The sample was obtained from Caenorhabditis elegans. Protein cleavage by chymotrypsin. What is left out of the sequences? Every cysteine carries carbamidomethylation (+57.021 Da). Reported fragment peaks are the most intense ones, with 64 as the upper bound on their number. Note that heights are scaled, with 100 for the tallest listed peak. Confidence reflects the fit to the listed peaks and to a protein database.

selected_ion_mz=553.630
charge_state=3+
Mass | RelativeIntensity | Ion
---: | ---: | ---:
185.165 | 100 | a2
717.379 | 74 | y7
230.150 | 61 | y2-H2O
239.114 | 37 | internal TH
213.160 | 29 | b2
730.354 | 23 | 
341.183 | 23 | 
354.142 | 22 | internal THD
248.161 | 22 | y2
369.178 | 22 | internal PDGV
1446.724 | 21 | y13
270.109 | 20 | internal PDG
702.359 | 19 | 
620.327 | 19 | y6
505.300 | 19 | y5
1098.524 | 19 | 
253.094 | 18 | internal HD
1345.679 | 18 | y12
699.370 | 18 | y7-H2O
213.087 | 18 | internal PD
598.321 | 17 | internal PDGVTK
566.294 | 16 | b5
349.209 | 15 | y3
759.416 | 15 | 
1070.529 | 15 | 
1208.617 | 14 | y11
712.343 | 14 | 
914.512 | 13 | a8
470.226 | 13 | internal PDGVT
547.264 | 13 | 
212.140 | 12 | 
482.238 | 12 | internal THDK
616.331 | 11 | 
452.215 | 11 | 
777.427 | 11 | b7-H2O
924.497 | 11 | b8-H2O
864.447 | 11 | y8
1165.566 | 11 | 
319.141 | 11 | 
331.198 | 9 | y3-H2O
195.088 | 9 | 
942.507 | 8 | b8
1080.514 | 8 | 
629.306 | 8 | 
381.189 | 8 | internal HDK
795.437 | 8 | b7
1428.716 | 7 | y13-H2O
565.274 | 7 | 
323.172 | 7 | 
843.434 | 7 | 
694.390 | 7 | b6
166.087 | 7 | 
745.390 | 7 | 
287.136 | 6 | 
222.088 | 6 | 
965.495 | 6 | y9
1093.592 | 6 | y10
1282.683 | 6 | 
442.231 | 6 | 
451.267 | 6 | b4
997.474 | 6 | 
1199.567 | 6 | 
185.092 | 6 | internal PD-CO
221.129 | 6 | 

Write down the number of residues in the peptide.
Length: 15 residues.

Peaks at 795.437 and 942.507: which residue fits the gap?
Gap of 147.070 observed, consistent with residue mass 147.068 for phenylalanine (F).

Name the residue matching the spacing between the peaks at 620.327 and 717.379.
The spacing of 97.052 matches proline (P), whose residue mass is 97.053.

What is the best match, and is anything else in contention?
VITHDKTFPDGVTKT, probability 0.99

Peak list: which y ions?
y2, y3, y5, y6, y7, y8, y9, y10, y11, y12 and y13.